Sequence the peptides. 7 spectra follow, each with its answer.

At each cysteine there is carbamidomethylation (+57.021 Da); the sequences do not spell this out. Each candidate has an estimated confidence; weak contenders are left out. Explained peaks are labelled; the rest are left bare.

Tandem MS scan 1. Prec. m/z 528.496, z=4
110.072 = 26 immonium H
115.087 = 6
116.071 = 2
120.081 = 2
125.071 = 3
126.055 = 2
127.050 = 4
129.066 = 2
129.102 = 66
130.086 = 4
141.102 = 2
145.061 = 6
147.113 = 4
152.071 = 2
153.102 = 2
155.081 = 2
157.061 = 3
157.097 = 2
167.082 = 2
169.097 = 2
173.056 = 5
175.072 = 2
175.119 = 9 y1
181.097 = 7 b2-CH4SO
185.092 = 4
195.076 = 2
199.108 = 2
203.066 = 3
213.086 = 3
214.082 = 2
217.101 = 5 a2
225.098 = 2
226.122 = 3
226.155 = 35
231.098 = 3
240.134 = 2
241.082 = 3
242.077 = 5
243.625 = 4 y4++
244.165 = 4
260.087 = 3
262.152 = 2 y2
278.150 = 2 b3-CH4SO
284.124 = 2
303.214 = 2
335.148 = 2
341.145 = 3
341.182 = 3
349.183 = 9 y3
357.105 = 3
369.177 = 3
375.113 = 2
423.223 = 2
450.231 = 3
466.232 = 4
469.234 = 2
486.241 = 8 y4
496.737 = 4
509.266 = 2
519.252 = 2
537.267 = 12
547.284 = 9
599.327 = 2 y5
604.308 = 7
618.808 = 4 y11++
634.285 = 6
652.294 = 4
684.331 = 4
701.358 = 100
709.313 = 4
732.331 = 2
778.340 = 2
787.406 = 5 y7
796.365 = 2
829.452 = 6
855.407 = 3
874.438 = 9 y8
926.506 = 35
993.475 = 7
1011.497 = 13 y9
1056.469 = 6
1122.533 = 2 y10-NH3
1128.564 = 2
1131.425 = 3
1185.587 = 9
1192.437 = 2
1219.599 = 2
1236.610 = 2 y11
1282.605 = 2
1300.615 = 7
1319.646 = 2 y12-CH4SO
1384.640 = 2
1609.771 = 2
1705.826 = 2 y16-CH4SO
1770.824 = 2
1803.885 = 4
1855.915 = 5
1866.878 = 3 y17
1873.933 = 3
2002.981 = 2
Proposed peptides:
#1 M(ox)PPPSTTM(ox)PQHSSTLHSSR [0.98]
Monoisotopic mass: 2109.9572 Da
Order taken from the database: M1-P2, P3-M8, P9-Q10, S13-T14

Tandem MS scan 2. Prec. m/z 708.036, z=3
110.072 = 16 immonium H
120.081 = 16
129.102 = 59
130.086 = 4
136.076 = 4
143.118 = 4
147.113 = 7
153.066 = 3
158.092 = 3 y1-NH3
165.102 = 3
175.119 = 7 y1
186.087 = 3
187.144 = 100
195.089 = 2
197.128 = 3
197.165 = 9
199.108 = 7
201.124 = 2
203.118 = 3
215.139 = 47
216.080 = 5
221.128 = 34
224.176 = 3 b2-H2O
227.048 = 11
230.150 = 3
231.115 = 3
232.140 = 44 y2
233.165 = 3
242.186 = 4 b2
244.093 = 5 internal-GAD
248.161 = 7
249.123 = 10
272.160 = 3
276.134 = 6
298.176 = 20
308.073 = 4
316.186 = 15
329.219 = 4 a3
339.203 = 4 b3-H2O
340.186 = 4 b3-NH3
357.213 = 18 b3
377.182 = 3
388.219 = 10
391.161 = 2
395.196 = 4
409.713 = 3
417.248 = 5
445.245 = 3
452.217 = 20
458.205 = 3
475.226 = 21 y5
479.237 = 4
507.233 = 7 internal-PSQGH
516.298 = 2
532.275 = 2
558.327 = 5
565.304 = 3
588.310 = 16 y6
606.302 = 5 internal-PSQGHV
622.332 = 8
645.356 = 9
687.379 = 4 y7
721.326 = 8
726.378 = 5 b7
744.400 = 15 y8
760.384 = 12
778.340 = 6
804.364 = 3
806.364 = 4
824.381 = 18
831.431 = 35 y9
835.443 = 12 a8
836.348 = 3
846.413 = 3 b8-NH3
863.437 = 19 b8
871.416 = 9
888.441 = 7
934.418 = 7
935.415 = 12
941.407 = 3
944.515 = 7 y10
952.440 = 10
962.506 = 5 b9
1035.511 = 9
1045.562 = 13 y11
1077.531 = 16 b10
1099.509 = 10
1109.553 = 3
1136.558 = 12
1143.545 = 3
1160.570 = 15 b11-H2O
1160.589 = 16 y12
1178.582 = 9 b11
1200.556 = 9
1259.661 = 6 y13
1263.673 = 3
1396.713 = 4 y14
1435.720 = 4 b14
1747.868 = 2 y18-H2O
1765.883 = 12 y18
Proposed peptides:
#1 KIDPSQGHVDTISGVLGADGR [0.99]
Monoisotopic mass: 2121.0814 Da
Order taken from the database: K1-I2, P4-G7, G17-D19

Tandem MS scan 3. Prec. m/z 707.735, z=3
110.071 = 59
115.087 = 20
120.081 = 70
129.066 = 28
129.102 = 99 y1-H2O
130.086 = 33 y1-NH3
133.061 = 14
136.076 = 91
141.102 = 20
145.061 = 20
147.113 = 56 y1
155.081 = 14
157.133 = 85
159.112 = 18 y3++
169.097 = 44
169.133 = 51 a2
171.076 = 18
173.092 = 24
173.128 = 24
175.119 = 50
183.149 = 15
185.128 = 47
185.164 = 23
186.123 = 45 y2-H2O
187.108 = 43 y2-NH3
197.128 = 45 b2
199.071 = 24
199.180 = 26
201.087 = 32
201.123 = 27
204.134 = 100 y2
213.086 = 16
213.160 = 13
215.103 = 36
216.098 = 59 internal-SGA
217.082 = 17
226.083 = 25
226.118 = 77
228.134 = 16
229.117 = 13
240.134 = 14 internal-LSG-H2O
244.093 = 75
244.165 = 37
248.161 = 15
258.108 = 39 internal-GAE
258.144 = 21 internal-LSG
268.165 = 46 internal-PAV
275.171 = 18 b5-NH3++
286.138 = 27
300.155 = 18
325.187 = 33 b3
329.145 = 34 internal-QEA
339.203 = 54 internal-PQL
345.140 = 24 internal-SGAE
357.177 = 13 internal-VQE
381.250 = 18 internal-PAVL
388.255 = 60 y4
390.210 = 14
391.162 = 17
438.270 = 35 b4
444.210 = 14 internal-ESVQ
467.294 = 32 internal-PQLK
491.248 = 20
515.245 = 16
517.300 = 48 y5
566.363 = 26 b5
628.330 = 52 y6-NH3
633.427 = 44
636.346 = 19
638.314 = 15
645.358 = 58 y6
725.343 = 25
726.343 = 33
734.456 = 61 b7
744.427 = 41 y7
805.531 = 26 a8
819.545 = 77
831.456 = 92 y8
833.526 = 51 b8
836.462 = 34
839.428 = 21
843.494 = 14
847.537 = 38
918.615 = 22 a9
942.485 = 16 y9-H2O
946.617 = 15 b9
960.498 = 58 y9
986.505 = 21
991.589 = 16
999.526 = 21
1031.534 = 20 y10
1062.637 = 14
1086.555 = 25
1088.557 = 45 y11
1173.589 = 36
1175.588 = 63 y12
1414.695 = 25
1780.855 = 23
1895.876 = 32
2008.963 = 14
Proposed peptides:
#1 VPQLKPAVLSGAESVQEALGK [0.99]
Monoisotopic mass: 2120.1841 Da
Order taken from the database: V1-P2, P6-A7

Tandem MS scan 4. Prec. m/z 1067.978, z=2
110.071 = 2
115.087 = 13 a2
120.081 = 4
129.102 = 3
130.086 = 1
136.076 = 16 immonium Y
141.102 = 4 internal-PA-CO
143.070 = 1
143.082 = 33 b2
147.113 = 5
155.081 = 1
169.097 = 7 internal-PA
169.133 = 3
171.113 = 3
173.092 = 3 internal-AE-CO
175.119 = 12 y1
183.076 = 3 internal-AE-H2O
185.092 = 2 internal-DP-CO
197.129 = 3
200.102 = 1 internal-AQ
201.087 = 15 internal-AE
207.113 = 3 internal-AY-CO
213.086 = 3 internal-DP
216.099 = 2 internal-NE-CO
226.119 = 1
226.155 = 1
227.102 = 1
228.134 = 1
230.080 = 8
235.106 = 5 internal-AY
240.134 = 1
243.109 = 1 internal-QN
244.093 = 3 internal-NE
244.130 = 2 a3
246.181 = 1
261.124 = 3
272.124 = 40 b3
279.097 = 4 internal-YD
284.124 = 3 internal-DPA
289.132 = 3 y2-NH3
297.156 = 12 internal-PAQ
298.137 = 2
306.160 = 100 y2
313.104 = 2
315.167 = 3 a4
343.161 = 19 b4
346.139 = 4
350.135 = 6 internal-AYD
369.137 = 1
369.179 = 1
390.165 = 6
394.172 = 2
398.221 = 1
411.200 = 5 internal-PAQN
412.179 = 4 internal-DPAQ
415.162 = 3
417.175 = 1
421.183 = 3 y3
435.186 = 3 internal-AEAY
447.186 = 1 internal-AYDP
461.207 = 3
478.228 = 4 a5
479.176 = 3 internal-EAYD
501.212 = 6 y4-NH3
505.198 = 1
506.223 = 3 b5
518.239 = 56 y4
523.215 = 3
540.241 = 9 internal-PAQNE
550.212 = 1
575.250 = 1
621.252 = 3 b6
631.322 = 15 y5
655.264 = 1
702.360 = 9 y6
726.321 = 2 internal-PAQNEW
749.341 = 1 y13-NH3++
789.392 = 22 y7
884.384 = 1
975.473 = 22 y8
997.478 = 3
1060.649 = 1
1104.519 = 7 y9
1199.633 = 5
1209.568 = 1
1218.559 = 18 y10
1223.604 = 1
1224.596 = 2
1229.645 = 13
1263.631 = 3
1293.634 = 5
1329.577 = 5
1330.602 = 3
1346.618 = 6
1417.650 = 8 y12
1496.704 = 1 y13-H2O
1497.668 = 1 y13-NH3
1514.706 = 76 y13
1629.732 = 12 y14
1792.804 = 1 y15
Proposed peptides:
#1 AAEAYDPAQNEWSALPDMR [0.99]
Monoisotopic mass: 2133.9426 Da
Order taken from the database: A8-Q9

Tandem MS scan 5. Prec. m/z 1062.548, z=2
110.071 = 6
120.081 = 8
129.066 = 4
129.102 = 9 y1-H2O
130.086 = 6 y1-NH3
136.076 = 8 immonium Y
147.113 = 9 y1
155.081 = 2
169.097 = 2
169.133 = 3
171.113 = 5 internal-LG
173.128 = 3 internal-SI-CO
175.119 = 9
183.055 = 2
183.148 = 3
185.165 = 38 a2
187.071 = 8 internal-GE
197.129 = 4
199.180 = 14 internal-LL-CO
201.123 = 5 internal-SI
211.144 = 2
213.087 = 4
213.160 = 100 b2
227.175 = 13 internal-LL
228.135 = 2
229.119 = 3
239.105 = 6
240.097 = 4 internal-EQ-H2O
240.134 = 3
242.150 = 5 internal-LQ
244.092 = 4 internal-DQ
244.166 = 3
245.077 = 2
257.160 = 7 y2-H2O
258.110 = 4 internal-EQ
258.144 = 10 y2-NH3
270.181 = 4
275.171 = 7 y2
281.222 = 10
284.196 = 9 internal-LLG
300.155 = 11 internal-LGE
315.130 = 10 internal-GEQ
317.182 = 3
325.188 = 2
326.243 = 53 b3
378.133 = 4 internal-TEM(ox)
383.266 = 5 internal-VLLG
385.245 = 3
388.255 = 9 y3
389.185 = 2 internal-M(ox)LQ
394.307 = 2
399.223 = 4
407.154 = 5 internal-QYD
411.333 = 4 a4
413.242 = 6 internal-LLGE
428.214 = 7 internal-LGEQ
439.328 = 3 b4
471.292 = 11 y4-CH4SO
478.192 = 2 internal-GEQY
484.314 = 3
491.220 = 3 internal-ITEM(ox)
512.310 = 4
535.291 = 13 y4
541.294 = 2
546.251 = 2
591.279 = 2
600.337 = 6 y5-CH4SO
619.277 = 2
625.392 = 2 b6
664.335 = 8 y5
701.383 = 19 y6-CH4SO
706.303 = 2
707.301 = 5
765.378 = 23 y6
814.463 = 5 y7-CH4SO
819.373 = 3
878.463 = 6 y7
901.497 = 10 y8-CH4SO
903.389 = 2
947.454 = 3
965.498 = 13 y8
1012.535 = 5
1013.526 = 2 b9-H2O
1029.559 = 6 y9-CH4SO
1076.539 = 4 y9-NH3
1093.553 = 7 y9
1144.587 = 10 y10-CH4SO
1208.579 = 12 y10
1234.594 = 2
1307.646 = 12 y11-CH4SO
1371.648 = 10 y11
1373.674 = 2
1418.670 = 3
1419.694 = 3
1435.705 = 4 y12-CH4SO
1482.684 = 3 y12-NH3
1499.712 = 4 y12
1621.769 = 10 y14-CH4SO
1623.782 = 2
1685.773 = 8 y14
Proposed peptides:
#1 LVLLGEQYDQSITEM(ox)LQK [0.99]
Monoisotopic mass: 2123.0820 Da
Order taken from the database: L1-V2, G5-E6

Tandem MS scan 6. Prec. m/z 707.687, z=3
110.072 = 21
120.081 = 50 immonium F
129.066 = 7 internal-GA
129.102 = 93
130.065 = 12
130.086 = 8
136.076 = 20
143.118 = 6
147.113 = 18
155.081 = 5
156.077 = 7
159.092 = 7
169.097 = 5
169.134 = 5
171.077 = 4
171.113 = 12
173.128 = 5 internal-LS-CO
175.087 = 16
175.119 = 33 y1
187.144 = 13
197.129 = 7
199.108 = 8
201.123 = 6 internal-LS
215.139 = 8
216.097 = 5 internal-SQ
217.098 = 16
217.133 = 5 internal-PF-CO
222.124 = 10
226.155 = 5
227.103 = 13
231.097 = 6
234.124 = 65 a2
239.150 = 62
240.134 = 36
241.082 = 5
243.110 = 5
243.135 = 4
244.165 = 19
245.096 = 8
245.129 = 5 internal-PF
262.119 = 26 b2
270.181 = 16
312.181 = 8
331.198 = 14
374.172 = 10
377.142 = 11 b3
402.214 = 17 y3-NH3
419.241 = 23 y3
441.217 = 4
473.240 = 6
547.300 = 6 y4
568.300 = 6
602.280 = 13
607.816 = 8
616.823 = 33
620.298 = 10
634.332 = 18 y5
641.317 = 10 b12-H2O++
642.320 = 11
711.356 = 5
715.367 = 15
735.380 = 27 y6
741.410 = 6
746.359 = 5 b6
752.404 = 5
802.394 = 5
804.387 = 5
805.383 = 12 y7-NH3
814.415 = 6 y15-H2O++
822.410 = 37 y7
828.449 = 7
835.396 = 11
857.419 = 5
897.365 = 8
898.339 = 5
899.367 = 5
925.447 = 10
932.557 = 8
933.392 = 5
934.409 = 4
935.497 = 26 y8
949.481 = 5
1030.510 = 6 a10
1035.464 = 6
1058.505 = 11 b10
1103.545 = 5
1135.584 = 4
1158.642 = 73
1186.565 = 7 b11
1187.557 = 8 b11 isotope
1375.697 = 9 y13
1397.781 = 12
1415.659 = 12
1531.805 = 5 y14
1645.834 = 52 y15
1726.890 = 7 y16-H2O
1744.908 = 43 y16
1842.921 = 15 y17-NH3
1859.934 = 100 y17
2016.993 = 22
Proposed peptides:
#1 NFDVNRPSGAQLSTSQPFR [0.99]
Monoisotopic mass: 2120.0399 Da
Order taken from the database: N1-F2, P7-A10, P17-F18

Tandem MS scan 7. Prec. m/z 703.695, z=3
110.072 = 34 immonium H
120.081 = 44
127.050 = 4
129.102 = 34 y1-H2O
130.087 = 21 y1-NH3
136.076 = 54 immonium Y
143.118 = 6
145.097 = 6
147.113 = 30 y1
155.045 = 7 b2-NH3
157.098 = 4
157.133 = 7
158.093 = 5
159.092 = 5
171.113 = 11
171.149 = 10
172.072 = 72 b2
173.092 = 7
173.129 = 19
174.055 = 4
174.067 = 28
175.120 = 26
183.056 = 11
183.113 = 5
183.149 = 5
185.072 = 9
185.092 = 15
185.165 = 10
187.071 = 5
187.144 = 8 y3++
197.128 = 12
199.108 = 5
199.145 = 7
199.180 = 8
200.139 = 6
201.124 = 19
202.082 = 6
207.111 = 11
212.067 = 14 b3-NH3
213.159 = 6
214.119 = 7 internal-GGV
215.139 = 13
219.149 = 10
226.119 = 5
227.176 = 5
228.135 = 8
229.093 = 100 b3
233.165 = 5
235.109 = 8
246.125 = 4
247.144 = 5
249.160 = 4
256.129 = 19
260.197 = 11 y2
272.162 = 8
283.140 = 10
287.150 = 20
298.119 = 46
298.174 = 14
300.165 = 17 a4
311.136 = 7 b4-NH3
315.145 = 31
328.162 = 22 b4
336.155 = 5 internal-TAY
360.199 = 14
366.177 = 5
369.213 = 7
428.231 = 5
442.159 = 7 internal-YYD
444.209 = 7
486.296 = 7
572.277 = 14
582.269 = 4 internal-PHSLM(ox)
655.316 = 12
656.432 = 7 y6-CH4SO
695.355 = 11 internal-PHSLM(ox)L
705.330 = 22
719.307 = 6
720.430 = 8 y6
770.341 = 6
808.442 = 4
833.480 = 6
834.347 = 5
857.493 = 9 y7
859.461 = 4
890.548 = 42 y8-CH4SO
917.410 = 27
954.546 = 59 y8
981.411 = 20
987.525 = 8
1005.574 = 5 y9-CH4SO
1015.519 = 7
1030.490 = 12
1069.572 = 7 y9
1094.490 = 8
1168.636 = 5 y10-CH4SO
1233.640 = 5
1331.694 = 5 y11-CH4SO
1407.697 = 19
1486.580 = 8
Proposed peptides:
#1 NGGVITTAYYDPHSLM(ox)LLK [0.99]
Monoisotopic mass: 2108.0612 Da
Order taken from the database: N1-G2, I5-Y10, S14-M16

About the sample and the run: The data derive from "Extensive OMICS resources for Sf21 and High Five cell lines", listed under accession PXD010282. Organisms in this study: Spodoptera frugiperda and Trichoplusia ni. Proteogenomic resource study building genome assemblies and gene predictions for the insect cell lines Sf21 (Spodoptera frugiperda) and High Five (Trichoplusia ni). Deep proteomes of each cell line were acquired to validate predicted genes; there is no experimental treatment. Peptides were produced with trypsin as the protease. Fragment peaks have been charge-reduced to 1+ wherever their charge could be determined.